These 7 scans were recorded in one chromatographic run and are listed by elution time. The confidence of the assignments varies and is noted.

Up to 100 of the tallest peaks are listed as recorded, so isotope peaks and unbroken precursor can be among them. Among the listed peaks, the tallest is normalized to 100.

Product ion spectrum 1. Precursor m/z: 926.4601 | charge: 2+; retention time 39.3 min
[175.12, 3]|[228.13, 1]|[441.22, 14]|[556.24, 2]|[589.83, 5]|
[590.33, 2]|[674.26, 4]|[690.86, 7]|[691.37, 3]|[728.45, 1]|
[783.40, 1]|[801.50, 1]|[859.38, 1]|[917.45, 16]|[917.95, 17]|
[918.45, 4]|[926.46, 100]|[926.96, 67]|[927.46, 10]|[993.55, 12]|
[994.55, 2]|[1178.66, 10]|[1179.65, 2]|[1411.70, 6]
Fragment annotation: 175.12 (y1), 441.22 (y3), 556.24 (y4), 993.55 (y8), 1178.66 (y10), 589.83 (y10^2+), 690.86 (y12^2+), 228.13 (b2), 674.26 (b6), 859.38 (b8), 1411.70 (b13), 917.45 (parent-18^2+), 926.46 (parent^2+), 590.33 (y10^2+ 13C), 691.37 (y12^2+ 13C), 917.95 (parent-18^2+ 13C), 918.45 (parent-18^2+ 13C2), 926.96 (parent^2+ 13C), 927.46 (parent^2+ 13C2), 994.55 (y8 13C)
Rank 1: LNEDSN[+0.9840]GKPLKVDHER, probability 99%

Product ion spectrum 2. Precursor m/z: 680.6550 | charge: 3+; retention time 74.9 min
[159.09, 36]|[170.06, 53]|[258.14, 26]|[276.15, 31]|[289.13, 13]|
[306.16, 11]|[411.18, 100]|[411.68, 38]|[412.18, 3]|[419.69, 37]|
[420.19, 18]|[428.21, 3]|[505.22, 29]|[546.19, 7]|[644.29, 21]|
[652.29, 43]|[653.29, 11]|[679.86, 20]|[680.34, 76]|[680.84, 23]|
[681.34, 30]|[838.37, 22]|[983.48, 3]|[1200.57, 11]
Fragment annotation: 276.15 (y2), 505.22 (y4), 652.29 (y5), 838.37 (y6), 419.69 (y6^2+), 258.14 (y2-18), 411.18 (y6-17^2+), 159.09 (Imm-W), 411.68 (y6-17^2+ 13C), 412.18 (y6-17^2+ 13C2), 420.19 (y6^2+ 13C), 653.29 (y5 13C)
Rank 1: M[+15.9949]PAERQSGTVKWFNDEK selected as M+1, probability 45%; alternatively M[+15.9949]PAERQ[+0.9840]SGTVKWFNDEK, probability 40%

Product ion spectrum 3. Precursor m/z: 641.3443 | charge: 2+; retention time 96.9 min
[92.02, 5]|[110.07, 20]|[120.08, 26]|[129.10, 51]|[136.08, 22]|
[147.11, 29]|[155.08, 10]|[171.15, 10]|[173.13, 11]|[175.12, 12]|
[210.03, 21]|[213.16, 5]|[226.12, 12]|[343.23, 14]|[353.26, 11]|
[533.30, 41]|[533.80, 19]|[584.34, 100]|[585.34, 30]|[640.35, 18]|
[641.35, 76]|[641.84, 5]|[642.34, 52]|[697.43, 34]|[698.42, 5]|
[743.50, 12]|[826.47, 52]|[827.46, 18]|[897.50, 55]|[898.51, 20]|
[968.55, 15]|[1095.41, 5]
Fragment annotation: 147.11 (y1), 343.23 (y3), 584.34 (y6), 697.43 (y7), 826.47 (y8), 897.50 (y9), 968.55 (y10), 533.30 (y11^2+), 129.10 (y1-18), 155.08 (internal GP), 226.12 (internal GPA), 533.80 (y11^2+ 13C), 585.34 (y6 13C), 898.51 (y9 13C)
Rank 1: ASGPAAELPGSPVK selected as M+1, probability 99%

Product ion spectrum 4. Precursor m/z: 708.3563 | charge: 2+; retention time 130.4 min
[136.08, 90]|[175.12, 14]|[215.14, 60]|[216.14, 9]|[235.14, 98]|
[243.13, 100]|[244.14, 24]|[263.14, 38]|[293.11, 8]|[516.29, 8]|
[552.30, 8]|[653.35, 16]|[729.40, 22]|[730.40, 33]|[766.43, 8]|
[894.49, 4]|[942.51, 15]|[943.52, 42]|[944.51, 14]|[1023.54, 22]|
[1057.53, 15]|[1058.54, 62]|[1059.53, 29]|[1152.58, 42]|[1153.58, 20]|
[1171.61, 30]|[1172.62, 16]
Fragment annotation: 552.30 (y4), 653.35 (y5), 766.43 (y6), 894.49 (y7), 1023.54 (y8), 1152.58 (y9), 263.14 (b2), 235.14 (a2), 215.14 (internal LT), 243.13 (internal LE), 293.11 (internal YE), 136.08 (Imm-Y), 216.14 (internal LT 13C), 244.14 (internal LE 13C), 1153.58 (y9 13C)
Rank 1: VYEEQLTYLEK selected as M+1, probability 99%

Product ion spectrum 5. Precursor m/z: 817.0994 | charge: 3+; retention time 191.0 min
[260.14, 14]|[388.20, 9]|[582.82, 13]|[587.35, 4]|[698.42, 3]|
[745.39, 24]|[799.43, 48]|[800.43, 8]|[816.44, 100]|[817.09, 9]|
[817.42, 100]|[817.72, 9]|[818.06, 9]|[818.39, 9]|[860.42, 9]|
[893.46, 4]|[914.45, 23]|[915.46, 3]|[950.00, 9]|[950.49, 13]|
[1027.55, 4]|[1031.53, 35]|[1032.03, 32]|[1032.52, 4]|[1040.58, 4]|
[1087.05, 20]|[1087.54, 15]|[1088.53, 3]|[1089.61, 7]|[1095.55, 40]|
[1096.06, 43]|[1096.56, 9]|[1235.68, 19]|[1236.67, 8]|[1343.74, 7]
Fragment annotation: 587.35 (y5), 799.43 (y7), 914.45 (y8), 1027.55 (y9), 582.82 (b11^2+), 1235.68 (b12), 1087.05 (b20^2+), 800.43 (y7 13C), 915.46 (y8 13C), 1087.54 (b20^2+ 13C)
Rank 1: RPLILDEAGQAAWLDPDTPITR selected as M+1, probability 90%

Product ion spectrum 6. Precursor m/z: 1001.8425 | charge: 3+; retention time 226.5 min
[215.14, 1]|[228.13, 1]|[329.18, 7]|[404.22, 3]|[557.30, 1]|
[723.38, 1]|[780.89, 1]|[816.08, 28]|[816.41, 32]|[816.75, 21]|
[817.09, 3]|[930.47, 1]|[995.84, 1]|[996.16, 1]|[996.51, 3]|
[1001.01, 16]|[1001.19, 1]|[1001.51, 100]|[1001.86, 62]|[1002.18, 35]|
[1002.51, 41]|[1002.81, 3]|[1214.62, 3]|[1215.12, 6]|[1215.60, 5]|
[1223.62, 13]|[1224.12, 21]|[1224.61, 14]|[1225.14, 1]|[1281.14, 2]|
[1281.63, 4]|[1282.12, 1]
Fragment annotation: 404.22 (y4), 723.38 (y13^2+), 780.89 (y14^2+), 1223.62 (y23^2+), 1281.14 (y24^2+), 215.14 (b2), 329.18 (b3), 557.30 (b5), 1214.62 (y23-18^2+), 1215.12 (y23-17^2+), 995.84 (parent-17^3+), 1001.51 (parent^3+), 228.13 (internal LN), 996.16 (parent-17^3+ 13C), 996.51 (parent-17^3+ 13C2), 1224.12 (y23^2+ 13C), 1224.61 (y23^2+ 13C2), 1281.63 (y24^2+ 13C)
Rank 1: TLNLDPASVLFVGDDLRDIESGRDAGTR selected as M+1, probability 90%

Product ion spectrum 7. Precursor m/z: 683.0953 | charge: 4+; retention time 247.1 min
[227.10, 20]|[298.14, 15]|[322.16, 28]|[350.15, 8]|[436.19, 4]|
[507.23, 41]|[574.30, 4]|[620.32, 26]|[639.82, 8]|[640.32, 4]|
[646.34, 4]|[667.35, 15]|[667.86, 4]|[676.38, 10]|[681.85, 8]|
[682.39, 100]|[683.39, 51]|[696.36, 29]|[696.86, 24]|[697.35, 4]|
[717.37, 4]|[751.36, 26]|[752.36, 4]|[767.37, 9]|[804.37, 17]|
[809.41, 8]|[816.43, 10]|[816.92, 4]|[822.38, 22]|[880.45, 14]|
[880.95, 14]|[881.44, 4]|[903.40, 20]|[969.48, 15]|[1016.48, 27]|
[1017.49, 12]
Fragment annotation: 436.19 (y3), 507.23 (y4), 620.32 (y5), 751.36 (y6), 822.38 (y7), 969.48 (y8), 574.30 (b10^2+), 639.82 (b11^2+), 696.36 (b12^2+), 809.41 (b14^2+), 880.45 (b16^2+), 804.37 (y7-18), 227.10 (internal PE), 298.14 (internal PEA), 640.32 (b11^2+ 13C), 696.86 (b12^2+ 13C), 697.35 (b12^2+ 13C2), 752.36 (y6 13C), 880.95 (b16^2+ 13C), 881.44 (b16^2+ 13C2)
Rank 1: KGDRVSIYMPMIPEAAFAMLAC[+57.0215]TR selected as M+1, probability 90%

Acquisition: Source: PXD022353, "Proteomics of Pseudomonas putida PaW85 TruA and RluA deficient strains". The sample was taken from Pseudomonas putida KT2440. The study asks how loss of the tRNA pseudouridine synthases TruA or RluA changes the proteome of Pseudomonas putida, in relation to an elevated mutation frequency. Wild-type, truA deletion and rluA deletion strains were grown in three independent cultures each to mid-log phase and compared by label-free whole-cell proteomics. Sample details: strain: PaW85 (KT2440 isogenic); material: whole cells; genotype: rluA deletion; medium: M9 glucose + casamino acids; time: mid-log phase. The digesting enzyme was trypsin. Spectra were acquired on LTQ Orbitrap XL.